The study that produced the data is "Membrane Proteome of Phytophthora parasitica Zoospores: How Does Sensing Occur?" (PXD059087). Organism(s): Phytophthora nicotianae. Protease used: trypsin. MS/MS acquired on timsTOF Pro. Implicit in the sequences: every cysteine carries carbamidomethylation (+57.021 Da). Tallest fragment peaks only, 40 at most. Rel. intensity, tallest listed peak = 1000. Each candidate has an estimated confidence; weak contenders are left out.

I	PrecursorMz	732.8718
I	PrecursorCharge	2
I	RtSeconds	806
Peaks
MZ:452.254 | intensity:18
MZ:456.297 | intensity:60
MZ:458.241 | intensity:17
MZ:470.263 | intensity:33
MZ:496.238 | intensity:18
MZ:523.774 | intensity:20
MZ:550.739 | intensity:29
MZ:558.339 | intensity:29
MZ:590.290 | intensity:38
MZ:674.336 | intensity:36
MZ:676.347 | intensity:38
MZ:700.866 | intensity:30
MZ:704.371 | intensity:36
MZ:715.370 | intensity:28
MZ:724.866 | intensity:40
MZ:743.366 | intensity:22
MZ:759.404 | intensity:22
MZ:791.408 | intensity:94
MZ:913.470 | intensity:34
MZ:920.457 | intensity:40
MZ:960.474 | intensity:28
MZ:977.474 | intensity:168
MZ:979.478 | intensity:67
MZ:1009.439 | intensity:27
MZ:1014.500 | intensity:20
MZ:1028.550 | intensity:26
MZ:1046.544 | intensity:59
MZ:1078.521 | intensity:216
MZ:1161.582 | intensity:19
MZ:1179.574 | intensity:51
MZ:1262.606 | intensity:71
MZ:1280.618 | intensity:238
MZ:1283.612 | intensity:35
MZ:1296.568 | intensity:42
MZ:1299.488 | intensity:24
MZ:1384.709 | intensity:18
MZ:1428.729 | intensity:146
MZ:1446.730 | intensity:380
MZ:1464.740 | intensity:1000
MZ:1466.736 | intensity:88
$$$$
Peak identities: y4 at 456.297, y6 at 704.371, y7 at 791.408, y8 at 920.457, y9 at 977.474, y10 at 1078.521, y11 at 1179.574, y11++ at 590.290, y12 at 1280.618, b7 at 674.336, b10 at 1009.439, y9-CH4SO at 913.470, y12-H2O at 1262.606, b5-H2O at 470.263, b8-H2O at 743.366, precursor at 1464.740
Best candidate: LATTTGQ(deam)SM(ox)TPIAR
Conf.: 99%
PTMs: deamidation on Q7 and oxidation on M9 | Elemental formula: C60H105N17O23S | Monoisotopic mass: 1463.7290 Da | Error: +0.0 ppm | Share of listed intensity explained: 64% | Backbone bonds with an ion: 8 of 13 | Precursor neutral mass: 1463.729 Da | Order taken from the database: L1-A2, M9-T10, P11-R14